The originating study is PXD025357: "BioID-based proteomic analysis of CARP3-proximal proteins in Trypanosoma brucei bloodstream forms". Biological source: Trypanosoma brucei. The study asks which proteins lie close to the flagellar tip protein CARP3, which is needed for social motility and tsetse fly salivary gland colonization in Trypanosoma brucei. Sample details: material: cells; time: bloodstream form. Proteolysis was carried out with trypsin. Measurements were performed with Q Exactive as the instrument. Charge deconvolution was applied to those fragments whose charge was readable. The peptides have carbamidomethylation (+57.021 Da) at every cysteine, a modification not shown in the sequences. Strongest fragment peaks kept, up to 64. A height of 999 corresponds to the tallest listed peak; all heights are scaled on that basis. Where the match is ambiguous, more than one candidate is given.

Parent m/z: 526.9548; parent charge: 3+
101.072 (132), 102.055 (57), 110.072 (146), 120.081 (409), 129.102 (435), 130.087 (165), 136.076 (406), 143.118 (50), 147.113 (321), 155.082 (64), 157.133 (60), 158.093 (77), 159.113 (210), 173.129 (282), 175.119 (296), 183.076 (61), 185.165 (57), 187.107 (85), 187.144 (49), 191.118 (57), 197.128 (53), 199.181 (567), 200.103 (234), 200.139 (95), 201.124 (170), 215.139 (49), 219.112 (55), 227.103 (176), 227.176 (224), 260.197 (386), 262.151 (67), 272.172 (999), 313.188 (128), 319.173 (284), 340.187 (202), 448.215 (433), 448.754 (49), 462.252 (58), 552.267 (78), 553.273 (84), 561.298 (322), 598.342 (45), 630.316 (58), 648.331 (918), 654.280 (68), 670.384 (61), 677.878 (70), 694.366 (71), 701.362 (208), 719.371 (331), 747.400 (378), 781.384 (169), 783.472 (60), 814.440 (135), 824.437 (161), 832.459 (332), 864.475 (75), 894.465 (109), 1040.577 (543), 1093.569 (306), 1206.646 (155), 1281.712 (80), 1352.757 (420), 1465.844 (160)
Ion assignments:
175.119,y1 +R
262.151,y2 +S
319.173,y3 +G
448.215,y4 +E
648.331,y6 +SL
747.400,y7 +V
561.298,b5
719.371,b7 +GT
832.459,b8 +I
158.093,y1-NH3
630.316,y6-H2O
701.362,b7-H2O
814.440,b8-H2O
694.366,b14-NH3(2+)
102.055,imm. E
120.081,imm. F
Assignment: KFAVDGTIVSLEGSR, probability 99%
Modified residues: none
Calculated monoisotopic mass: 1577.8413 Da
Matched intensity: 34%
Cleavages seen: 8 of 14
Protein: Immunodominant antigen, putative (Tb07.5F10.700, Q57UM8)
Organism: Trypanosoma brucei
Observed mass: 1577.843 Da
Order not shown by the fragments: K1-D5, G6-T7, S10-L11